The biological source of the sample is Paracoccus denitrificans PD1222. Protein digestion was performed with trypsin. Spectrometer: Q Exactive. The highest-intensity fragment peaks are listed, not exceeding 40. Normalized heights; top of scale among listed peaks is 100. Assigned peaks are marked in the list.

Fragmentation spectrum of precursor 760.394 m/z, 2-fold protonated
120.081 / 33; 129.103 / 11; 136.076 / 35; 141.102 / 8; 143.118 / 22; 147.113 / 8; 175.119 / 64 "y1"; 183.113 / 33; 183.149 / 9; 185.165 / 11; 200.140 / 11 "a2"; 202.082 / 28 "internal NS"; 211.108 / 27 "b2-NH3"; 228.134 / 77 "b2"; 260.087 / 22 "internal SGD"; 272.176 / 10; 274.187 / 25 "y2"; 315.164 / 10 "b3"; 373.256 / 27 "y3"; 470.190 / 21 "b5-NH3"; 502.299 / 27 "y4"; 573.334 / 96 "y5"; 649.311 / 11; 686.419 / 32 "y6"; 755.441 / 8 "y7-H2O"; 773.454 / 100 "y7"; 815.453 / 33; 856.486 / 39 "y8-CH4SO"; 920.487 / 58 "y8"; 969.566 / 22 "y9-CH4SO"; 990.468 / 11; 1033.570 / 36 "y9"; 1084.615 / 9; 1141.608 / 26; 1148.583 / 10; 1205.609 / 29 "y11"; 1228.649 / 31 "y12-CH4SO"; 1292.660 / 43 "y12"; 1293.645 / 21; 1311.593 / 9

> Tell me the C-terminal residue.
The residue is arginine (R).

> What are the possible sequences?
INSGDLM[Oxidation]SIAEVVR
Estimated confidence: 0.99